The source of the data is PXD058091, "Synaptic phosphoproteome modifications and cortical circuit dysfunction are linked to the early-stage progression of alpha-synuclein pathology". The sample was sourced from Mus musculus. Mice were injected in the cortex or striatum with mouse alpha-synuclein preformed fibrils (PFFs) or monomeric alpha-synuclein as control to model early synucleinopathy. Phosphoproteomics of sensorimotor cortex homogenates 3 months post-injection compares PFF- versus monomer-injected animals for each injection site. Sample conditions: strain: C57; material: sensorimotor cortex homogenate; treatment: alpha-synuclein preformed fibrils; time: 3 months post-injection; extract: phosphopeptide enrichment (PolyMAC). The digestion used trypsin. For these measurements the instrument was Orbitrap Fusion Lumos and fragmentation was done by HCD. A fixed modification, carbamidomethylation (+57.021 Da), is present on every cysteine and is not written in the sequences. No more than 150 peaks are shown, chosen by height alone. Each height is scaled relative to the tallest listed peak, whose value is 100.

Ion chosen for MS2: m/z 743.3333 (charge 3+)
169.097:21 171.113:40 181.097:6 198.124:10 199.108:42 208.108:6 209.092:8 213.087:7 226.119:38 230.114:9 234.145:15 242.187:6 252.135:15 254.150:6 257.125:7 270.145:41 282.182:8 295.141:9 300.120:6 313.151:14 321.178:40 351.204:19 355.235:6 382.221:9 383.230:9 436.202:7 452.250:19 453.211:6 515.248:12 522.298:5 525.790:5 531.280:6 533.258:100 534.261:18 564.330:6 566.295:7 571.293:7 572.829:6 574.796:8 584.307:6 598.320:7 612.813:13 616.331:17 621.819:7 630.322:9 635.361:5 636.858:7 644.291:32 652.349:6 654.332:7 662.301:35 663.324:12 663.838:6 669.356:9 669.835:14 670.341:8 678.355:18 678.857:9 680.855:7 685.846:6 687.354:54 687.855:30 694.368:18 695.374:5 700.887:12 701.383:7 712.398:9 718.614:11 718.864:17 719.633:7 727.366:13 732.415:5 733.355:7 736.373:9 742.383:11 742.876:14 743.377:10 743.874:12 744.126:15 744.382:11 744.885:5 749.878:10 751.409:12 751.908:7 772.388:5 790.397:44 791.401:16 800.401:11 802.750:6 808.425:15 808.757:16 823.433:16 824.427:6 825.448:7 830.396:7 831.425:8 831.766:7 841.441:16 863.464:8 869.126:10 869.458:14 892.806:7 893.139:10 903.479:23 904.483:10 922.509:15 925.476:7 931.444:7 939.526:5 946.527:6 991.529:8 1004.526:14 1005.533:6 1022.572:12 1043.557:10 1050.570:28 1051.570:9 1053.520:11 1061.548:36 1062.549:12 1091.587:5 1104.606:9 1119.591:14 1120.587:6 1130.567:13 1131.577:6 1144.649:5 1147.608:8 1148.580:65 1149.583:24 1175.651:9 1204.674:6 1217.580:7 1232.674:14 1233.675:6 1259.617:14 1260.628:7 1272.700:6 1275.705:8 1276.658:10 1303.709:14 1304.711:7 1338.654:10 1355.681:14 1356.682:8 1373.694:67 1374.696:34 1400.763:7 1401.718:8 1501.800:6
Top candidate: none found
Measured neutral mass: 2226.978 Da